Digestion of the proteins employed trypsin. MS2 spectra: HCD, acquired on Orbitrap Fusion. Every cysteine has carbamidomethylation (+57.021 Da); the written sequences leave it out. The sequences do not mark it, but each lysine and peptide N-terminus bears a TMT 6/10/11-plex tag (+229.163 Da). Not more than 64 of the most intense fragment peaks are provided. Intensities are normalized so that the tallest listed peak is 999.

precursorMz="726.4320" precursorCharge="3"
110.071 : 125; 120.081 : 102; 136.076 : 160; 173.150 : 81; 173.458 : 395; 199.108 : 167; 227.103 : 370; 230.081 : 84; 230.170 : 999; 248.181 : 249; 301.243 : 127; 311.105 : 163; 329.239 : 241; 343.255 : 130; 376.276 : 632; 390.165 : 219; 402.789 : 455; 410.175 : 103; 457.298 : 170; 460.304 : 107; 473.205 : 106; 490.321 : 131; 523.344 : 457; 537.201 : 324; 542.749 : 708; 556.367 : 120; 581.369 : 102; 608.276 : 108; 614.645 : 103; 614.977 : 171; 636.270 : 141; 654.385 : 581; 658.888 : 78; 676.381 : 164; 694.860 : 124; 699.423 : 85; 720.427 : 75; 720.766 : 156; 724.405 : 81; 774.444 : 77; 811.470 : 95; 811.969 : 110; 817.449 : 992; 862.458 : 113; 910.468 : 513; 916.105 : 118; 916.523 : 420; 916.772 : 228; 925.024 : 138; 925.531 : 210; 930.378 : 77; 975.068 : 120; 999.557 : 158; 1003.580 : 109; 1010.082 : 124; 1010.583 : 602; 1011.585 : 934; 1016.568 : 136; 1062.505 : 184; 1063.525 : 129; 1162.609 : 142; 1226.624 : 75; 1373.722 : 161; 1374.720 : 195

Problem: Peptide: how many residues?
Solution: 13 residues long.

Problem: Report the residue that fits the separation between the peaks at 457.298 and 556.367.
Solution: The gap equals 99.069 and corresponds to valine (V), which has a residue mass of 99.068.

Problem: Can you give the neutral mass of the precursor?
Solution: A neutral mass of 2176.274 Da follows from (m/z − 1.00728) × 3.

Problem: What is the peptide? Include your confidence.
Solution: VQVMSLELEDAKK (prob. 99%)

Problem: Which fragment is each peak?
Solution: 230.170: intact tag, 301.243: a1, 329.239: b1, 376.276: y1, 402.789: y3++, 457.298: b2, 460.304: y4++, 556.367: b3, 581.369: y6++, 720.427: p-H2O+++, 720.766: p-NH3+++, 774.444: b5, 811.470: y10++, 811.969: y10++ isotope, 916.523: y12-NH3++, 925.024: y12++, 925.531: y12++ isotope, 999.557: b7-NH3, 1016.568: b7, 1373.722: b10, 1374.720: b10 isotope

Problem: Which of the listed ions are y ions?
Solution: y1, y3, y4, y6, y10 and y12.

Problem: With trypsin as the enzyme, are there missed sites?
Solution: 1 skipped, after K12.